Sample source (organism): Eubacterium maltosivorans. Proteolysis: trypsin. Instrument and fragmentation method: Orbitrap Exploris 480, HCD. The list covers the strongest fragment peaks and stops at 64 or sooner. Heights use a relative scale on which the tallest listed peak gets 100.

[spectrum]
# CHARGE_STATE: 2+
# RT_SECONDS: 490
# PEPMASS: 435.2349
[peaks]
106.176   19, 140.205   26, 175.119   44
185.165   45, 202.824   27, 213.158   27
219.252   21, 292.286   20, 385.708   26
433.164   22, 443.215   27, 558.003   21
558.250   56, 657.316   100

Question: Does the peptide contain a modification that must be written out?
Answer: Negative.

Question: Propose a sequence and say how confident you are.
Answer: VLVDHMR
Estimated confidence: firm
Runners-up: none

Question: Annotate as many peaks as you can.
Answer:
y1	175.119
a2	185.165
b2	213.158
y6++	385.708
y3	443.215
y4	558.250
y5	657.316

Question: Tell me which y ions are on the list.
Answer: y1, y3, y4, y5 and y6.

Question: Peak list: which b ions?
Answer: b2.

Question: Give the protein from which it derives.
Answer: UvrD-like helicase C-terminal domain-containing protein (CPZ25_017090, A0A4P9CBG1), residues 870 to 876.

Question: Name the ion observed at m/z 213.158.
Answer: The peak at m/z 213.158 is b2: the first 2 residues (VL), charge 1+.